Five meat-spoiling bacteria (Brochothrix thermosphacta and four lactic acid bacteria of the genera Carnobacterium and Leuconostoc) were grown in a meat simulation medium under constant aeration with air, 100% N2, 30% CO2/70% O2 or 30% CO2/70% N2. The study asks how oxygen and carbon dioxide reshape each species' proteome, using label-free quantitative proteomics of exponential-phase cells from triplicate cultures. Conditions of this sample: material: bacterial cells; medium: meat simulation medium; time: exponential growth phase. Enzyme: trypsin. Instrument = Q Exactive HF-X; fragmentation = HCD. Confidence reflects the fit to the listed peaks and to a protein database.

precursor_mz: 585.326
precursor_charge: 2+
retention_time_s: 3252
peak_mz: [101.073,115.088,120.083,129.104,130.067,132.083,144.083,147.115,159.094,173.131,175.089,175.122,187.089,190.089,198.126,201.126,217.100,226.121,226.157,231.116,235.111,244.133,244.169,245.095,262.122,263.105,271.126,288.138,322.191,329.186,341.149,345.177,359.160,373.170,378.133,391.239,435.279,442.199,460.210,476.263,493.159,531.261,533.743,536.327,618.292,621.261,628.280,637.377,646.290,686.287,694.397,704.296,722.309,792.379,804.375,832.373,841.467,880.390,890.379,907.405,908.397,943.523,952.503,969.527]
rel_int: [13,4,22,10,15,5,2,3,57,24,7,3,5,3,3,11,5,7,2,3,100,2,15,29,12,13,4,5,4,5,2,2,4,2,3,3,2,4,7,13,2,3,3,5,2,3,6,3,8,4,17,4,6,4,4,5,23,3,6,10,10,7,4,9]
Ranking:
1) SLQFGTTIFR | 99%
Mods: none; Formula: C54H84N14O15; Monoisotopic mass: 1168.6241 Da; Intensity explained: 27%
Matched peaks: {"imm. Q": 101.073, "imm. F": 120.083, "a2": 173.131, "y1": 175.122, "b2": 201.126, "y2": 322.191, "b3": 329.186, "y3": 435.279, "y8-H2O 2+": 476.263, "y4": 536.327, "y5": 637.377, "y6": 694.397, "y7": 841.467, "y8-NH3": 952.503, "y8": 969.527}
Apparently also in the isolation window: DFDDKTWWG [z=2] - y2 262.122, b2 263.105, b3 378.133, b5 621.261, b6 722.309, y6 792.379, y7 907.405, b7 908.397